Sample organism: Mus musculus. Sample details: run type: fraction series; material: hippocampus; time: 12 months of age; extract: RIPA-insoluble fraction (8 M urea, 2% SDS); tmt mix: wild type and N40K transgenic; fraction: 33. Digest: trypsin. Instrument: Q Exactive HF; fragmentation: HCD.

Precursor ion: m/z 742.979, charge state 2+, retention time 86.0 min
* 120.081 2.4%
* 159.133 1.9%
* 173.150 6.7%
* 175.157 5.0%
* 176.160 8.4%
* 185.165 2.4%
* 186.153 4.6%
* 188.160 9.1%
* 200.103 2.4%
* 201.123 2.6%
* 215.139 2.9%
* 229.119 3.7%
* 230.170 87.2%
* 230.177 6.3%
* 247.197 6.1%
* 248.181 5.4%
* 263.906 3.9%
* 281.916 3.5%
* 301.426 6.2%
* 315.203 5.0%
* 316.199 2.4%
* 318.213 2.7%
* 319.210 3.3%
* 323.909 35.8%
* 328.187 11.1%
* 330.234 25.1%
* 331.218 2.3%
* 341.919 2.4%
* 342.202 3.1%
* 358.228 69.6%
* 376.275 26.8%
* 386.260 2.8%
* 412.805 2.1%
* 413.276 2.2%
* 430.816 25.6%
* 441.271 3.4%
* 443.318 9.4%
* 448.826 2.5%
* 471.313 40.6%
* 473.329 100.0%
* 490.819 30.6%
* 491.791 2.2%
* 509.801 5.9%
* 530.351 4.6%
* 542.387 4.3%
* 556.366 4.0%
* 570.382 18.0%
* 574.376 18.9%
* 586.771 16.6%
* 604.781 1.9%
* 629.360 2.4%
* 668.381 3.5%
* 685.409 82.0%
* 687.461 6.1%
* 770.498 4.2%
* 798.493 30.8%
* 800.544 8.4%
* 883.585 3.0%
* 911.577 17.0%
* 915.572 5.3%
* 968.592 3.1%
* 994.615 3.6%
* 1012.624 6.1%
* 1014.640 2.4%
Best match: [TMT6plex]-QLVDLLTPK[TMT6plex] (prob. 99%)
Mods: a TMT 6/10/11-plex tag on the N-terminus and a TMT 6/10/11-plex tag on K9; Molecular formula: C63[13C]8H123N13[15N]2O18; Monoisotopic mass: 1483.9380 Da; Protein match: IQ calmodulin-binding motif-containing protein 1 (Iqcb1, Q8BP00); Protein positions: 276-284; Precursor neutral mass: 1483.943 Da; Order not shown by the fragments: none
What each peak is:
| m/z | ion |
|---|---|
| 201.123 | internal DL-CO |
| 215.139 | internal LT |
| 229.119 | internal DL |
| 230.170 | tag ion |
| 328.187 | internal LVD |
| 330.234 | a1+ |
| 342.202 | internal DLL |
| 358.228 | b1+ |
| 376.275 | y1+ |
| 441.271 | internal LVDL |
| 443.318 | a2+ |
| 471.313 | b2+ |
| 473.329 | y2+ |
| 542.387 | a3+ |
| 556.366 | y3-H2O+ |
| 570.382 | b3+ |
| 574.376 | y3+ |
| 668.381 | b4-NH3+ |
| 685.409 | b4+ |
| 687.461 | y4+ |
| 770.498 | a5+ |
| 798.493 | b5+ |
| 800.544 | y5+ |
| 883.585 | a6+ |
| 911.577 | b6+ |
| 915.572 | y6+ |
| 994.615 | b7-H2O+ |
| 1012.624 | b7+ |
| 1014.640 | y7+ |